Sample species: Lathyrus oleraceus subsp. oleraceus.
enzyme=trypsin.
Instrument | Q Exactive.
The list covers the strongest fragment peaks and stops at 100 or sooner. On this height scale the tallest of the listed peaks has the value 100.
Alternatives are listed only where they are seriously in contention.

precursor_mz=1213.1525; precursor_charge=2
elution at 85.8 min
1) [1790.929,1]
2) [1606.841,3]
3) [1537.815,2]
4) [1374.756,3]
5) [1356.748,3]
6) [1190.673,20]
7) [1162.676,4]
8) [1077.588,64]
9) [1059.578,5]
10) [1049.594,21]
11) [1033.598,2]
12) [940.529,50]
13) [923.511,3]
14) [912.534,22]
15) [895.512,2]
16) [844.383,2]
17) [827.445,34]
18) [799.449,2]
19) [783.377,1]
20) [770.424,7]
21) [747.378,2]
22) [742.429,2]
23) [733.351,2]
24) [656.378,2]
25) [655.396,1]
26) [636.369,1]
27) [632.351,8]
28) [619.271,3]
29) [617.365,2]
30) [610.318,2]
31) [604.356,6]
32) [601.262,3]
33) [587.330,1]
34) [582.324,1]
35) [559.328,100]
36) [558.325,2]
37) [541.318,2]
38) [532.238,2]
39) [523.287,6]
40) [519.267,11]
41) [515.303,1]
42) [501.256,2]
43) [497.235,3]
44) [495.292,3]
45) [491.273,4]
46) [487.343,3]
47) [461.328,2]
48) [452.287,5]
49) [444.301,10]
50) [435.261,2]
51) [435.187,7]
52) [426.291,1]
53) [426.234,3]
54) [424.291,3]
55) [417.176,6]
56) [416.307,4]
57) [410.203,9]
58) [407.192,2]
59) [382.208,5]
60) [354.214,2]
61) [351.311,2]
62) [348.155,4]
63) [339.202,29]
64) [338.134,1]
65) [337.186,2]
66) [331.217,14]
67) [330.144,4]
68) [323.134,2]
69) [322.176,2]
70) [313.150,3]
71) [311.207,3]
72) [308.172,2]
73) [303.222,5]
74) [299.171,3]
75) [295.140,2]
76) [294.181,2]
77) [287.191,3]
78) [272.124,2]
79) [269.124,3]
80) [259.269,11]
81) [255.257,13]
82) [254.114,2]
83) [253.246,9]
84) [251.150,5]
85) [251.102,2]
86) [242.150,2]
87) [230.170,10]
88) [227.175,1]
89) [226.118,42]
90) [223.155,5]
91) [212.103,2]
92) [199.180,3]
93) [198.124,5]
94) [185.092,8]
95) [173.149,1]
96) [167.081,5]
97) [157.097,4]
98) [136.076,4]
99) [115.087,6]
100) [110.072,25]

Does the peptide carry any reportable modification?
Yes - a TMT 6/10/11-plex tag on the N-terminus.

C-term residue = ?
The residue is phenylalanine (F).

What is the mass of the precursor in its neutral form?
The neutral mass is 2424.290 Da, from (m/z − 1.00728) × 2.

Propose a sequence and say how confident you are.
(+229.16)-TIDPNGLHLPSYSPSPQLIF (confident, 99%)

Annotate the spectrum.
- Imm-H, 110.07
- Imm-Y, 136.08
- internal-PS-CO, 157.10
- internal-PS-H2O, 167.08
- internal-PS, 185.09
- internal-PQ-CO, 198.12
- internal-LI-CO, 199.18
- internal-PN, 212.10
- internal-LH-CO, 223.16
- internal-PQ, 226.12
- internal-LI, 227.18
- cleaved tag, 230.17
- internal-QL, 242.15
- internal-SY, 251.10
- internal-LH, 251.15
- internal-SPS-H2O, 254.11
- internal-PNG, 269.12
- internal-SPS, 272.12
- internal-SPQ-H2O, 295.14
- a(1), 303.22
- internal-GLH, 308.17
- internal-SPQ, 313.15
- internal-PSY-H2O, 330.14
- b(1), 331.22
- internal-SYS, 338.13
- internal-PQL, 339.20
- internal-PSY, 348.16
- internal-PNGL, 382.21
- internal-PSPQ, 410.20
- a(2), 416.31
- internal-SPQL, 426.23
- b(2)-H2O, 426.29
- internal-PSYS, 435.19
- b(2), 444.30
- internal-PQLI, 452.29
- internal-PNGLH, 519.27
- internal-PSPQL, 523.29
- internal-PSYSP, 532.24
- b(3)-H2O, 541.32
- b(3), 559.33
- y(5), 617.37
- internal-PSYSPS, 619.27
- internal-PNGLHL, 632.35
- internal-PSPQLI, 636.37
- b(4), 656.38
- a(5), 742.43
- b(5), 770.42
- a(6), 799.45
- b(6), 827.45
- a(7), 912.53
- b(7)-NH3, 923.51
- b(7), 940.53
- a(8), 1049.59
- b(8)-H2O, 1059.58
- b(8), 1077.59
- a(9), 1162.68
- b(9), 1190.67
- b(11)-H2O, 1356.75
- b(11), 1374.76
- b(12), 1537.82
- b(13)-H2O, 1606.84
- b(15)-H2O, 1790.93

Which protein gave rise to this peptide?
Cupin type-1 domain-containing protein (KIW84_061704, A0A9D4W4Y0, Pisum sativum), residues 80 to 99 (not unique: other genes encoding it, 2).

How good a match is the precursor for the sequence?
The calculated m/z is 1213.1519, so the error is +0.5 ppm.

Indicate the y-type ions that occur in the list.
y5.

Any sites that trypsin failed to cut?
Zero.